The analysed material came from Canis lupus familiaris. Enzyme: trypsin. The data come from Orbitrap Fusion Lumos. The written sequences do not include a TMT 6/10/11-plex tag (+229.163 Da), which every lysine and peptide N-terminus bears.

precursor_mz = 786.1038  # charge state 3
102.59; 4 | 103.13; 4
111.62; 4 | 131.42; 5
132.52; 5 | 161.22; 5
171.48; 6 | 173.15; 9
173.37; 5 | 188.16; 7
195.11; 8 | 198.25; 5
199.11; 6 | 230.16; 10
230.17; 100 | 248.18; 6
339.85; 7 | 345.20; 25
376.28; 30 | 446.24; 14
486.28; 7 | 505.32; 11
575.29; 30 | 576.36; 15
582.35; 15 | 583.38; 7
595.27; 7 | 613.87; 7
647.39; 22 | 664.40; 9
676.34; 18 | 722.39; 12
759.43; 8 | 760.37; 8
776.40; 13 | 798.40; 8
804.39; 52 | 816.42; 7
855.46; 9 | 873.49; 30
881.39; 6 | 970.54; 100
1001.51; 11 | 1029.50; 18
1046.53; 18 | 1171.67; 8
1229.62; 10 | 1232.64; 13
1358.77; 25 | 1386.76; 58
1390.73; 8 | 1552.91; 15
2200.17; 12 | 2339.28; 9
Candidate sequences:
- DTETQPQKPPEAAEK	confident
PTMs: only the fixed ones
Mass error: +0.2 ppm
Intensity explained: 72%
Bonds covered: 12 of 14
Precursor neutral mass: 2355.290 Da
Order not shown by the fragments: P6-Q7, P10-E11
Interpreted peaks: internal-PP 195.11, tag ion 230.17, b1 345.20, y1 376.28, b2 446.24, y2 505.32, b3 575.29, y3 576.36, internal-PQK 583.38, internal-PPEAAE 595.27, y4 647.39, y8(2+) 664.40, b4 676.34, a5 776.40, b5 804.39, b11(2+) 855.46, y6 873.49, y7 970.54, a7 1001.51, b7 1029.50, a8 1358.77, b8 1386.76, y10 1552.91